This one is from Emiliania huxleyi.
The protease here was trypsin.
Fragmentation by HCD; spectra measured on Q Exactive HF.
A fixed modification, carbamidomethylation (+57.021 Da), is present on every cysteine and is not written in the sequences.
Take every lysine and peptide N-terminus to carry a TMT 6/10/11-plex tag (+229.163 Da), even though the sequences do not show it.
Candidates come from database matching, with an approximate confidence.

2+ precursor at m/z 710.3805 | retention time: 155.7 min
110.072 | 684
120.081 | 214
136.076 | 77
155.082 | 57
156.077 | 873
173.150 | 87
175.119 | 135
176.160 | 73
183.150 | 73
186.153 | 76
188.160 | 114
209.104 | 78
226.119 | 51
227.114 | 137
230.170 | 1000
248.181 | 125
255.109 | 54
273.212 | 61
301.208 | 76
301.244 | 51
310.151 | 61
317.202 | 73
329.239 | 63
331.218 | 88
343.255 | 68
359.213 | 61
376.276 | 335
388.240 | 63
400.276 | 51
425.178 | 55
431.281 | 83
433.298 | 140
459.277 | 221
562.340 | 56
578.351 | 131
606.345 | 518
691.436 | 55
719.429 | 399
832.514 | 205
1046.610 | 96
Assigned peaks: 156.077 = y1 +H | 227.114 = y2 +A | 331.218 = b1 +T | 388.240 = b2 +G | 459.277 = b3 +A | 606.345 = b4 +F | 719.429 = b5 +L | 832.514 = b6 +L | 1046.610 = b8 +VD | 209.104 = y2-H2O | 310.151 = y3-CH4SO | 425.178 = y4-CH4SO | 431.281 = a3 | 578.351 = a4 | 691.436 = a5 | 110.072 = Imm-H | 120.081 = Imm-F | 230.170 = tag ion
Proposed sequence: TGAFLLVDM(ox)AH (0.99)
Modifications: oxidation on M9; Theoretical neutral mass: 1418.7431 Da; Precursor error: +2.4 ppm; Intensity explained: 72%; Bonds covered: 9 of 10; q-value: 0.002; Protein match: Serine hydroxymethyltransferase (EMIHUDRAFT_433725, R1DPF5); Location: 204-214; Organism: Emiliania huxleyi; Neutral mass: 1418.746 Da